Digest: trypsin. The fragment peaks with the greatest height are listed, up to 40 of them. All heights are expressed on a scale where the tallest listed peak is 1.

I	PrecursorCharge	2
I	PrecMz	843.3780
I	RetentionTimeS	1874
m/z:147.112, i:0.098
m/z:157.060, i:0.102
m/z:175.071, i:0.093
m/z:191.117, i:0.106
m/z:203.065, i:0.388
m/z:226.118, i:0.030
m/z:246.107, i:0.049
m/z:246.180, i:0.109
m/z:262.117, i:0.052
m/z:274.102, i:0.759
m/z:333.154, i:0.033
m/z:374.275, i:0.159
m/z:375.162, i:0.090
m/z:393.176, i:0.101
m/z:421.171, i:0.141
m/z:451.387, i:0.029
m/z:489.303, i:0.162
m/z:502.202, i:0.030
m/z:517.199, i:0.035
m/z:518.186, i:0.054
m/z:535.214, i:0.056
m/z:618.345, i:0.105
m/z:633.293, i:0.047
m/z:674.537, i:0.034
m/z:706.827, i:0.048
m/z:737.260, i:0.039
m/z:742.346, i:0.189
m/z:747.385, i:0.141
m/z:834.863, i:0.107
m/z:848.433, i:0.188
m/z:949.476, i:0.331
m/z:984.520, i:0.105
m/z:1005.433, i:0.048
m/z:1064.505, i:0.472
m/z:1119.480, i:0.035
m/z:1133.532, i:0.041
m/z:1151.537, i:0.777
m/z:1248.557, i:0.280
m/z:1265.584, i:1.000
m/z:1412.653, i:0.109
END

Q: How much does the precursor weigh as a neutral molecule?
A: That works out to 1684.741 Da: (m/z − 1.00728) × 2.

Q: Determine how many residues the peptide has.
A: 15 residues.

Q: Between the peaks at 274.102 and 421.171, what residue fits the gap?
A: Observed 147.069, residue mass 147.068, matched to phenylalanine (F).

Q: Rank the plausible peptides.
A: SDAFNSDTTEEDKVK - 0.99

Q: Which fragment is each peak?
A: 147.112 = y1 | 175.071 = a2 | 203.065 = b2 | 246.107 = a3 | 246.180 = y2 | 262.117 = internal FN | 274.102 = b3 | 333.154 = internal AFN | 374.275 = y3 | 393.176 = a4 | 421.171 = b4 | 489.303 = y4 | 517.199 = b5-H2O | 518.186 = b5-NH3 | 535.214 = b5 | 618.345 = y5 | 633.293 = y11^2+ | 706.827 = y12^2+ | 742.346 = y13^2+ | 747.385 = y6 | 834.863 = precursor-NH3^2+ | 848.433 = y7 | 949.476 = y8 | 1064.505 = y9 | 1133.532 = y10-H2O | 1151.537 = y10 | 1248.557 = y11-NH3 | 1265.584 = y11 | 1412.653 = y12

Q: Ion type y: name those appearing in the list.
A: y1, y2, y3, y4, y5, y6, y7, y8, y9, y10, y11, y12 and y13.

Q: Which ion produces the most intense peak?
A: m/z 1265.584 is identified as y11, representing the last 11 residues (NSDTTEEDKVK), charge 1+.

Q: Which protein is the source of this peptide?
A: 5'-3' exoribonuclease 3 (XRN3, Q9FQ03), residues 518 to 532; the same sequence is also encoded elsewhere (other genes: 3).